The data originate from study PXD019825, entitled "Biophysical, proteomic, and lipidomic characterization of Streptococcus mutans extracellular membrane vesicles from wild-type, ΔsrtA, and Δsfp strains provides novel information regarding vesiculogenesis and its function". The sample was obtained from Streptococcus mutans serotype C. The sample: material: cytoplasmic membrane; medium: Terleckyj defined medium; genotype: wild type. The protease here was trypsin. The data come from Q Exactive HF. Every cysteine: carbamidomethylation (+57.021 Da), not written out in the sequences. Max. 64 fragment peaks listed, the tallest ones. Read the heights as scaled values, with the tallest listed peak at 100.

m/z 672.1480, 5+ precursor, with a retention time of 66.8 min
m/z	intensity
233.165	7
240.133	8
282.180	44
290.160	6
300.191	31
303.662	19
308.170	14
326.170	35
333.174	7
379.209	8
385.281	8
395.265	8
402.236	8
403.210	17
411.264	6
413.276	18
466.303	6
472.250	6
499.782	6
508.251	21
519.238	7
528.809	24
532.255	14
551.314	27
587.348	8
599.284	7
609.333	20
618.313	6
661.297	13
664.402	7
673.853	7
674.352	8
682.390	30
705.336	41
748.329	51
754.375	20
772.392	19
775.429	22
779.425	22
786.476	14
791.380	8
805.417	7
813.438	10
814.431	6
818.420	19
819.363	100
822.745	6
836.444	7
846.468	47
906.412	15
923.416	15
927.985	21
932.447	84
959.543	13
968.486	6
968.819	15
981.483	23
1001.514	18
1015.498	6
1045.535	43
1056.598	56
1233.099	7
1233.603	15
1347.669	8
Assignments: int. PIA 282.18, b3 326.17, y8-H2O++ 379.21, y4 402.24, y11++ 528.81, b5 551.31, y6 587.35, b6 664.40, y8 775.43, b7 779.43, y9 846.47, y18++ 927.99, y10 959.54, y27+++ 968.49, y27+++ M+1 968.82, y19++ 1001.51, y11 1056.60, y23++ 1233.10, y23++ M+1 1233.60
Best candidate: VEPKPIDIGDYQFGFHDDVKPIASTGKGPTK (90%)
Mods: none
Chemical formula: C153H234N38O47
Calculated mass: 3355.7089 Da
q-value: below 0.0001
Source protein: Fe-S cluster assembly protein SufB (sufB, A0AAX1K1K6)
Position in protein: 7-37
Species: Streptococcus mutans
Neutral mass: 3355.704 Da
Probably mixed in: GLHAEPWDKYISVADEGK/3 at m/z 672.33, with b3 308.17, y3 333.17, b5 508.25, y5 519.24, y7 705.34, b7 791.38, y8 818.42, b8 906.41, y9 981.48